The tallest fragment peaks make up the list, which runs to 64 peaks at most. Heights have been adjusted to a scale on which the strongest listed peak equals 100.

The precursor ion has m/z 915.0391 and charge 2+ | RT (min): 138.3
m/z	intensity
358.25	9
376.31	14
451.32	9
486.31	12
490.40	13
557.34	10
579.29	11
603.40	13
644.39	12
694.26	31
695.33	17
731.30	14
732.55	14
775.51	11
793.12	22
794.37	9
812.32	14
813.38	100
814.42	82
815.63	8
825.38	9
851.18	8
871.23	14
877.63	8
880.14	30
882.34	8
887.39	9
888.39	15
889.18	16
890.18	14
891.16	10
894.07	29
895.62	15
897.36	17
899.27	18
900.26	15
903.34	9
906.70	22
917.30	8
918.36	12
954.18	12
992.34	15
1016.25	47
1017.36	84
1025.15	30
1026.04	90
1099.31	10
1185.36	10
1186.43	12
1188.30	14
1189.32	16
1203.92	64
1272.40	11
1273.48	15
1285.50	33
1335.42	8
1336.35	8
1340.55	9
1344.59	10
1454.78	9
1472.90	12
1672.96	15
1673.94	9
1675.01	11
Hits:
1) [+229.1629]-QQASSWVPLLNK[+229.1629]	99%
Mods: a TMT 6/10/11-plex tag on the N-terminus and a TMT 6/10/11-plex tag on K12 | Chemical formula: C78[13C]8H139N19[15N]2O22 | Mass error: +1.3 ppm | Share of listed intensity explained: 22% | Bonds covered: 10 of 11 | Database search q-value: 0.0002 | Observed mass: 1828.064 Da
Ion assignments: b1 = 358.25, y1 = 376.31, b2 = 486.31, y2 = 490.40, b3 = 557.34, y3 = 603.40, b4 = 644.39, b5 = 731.30, y5 = 813.38, y6-NH3 = 895.62, b6 = 917.30, b7 = 1016.25, y11-NH3 = 1454.78

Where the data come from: Sample origin: Homo sapiens. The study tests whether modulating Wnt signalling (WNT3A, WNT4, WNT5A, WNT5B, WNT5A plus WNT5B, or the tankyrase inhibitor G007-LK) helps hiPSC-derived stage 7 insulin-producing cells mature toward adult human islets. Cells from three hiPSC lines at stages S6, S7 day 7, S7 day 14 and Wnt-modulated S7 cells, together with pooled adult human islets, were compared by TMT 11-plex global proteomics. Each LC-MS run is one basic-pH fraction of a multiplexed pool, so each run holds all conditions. Conditions of this sample: run type: fraction series; material: hiPSC-derived pancreatic endocrine cells and adult pancreatic islets (mixed in TMT pool); extract: basic pH reversed-phase peptide fraction. Proteins were proteolysed with trypsin. The fragmentation method was CID, and the measurements were made on Orbitrap Fusion. Fragment masses are of low resolution, good to about 0.5 m/z.